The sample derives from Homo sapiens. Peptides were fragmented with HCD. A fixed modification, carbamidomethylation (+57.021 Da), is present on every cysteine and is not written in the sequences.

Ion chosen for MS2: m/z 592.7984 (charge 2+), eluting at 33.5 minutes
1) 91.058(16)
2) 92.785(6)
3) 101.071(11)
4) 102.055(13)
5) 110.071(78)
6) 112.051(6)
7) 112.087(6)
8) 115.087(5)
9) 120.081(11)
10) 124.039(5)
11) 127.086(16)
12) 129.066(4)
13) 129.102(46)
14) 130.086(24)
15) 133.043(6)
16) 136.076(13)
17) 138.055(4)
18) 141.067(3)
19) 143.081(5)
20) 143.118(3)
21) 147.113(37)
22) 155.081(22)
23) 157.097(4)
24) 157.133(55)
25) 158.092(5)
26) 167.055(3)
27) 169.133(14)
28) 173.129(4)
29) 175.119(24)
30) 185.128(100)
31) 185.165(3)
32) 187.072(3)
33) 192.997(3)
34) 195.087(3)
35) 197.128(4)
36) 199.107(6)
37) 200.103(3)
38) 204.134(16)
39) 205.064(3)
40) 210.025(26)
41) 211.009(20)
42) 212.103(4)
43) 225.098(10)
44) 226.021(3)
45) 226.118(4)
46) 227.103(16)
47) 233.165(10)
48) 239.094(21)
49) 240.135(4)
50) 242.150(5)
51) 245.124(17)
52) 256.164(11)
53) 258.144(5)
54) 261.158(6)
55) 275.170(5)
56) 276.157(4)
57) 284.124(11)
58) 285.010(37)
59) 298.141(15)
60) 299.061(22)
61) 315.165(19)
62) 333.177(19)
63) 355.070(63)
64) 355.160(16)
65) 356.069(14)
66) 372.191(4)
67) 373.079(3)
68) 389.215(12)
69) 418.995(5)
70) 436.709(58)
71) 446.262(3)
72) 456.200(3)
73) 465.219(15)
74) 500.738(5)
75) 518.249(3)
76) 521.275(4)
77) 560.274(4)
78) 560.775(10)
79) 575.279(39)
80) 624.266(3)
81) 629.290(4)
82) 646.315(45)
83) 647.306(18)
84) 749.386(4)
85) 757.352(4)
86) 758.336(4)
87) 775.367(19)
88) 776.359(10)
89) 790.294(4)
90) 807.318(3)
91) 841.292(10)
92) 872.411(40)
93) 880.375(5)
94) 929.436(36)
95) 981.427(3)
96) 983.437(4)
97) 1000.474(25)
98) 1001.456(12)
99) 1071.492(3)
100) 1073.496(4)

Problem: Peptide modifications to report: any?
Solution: No modifications to list.

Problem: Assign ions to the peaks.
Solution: 101.071 (imm. Q); 102.055 (imm. E); 129.102 (y1-18); 130.086 (y1-17); 147.113 (y1); 157.133 (a2); 185.128 (b2); 200.103 (AAG internal); 226.118 (AGP internal); 256.164 (b3); 258.144 (y2-17); 275.170 (y2); 284.124 (GPE internal); 298.141 (PEA internal); 355.160 (AGPE internal); 372.191 (y3-17); 389.215 (y3); 436.709 (y8^2); 465.219 (y9^2); 500.738 (y10^2); 521.275 (b6-18); 575.279 (y5); 629.290 (y6-17); 646.315 (y6); 757.352 (y7-18); 758.336 (y7-17); 872.411 (y8); 929.436 (y9); 983.437 (y10-17); 1000.474 (y10)

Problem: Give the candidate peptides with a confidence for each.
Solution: {"LAAGPEAGENQK": "99%"}

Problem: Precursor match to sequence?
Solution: By calculation the m/z is 592.7989, which means an error of -0.9 ppm.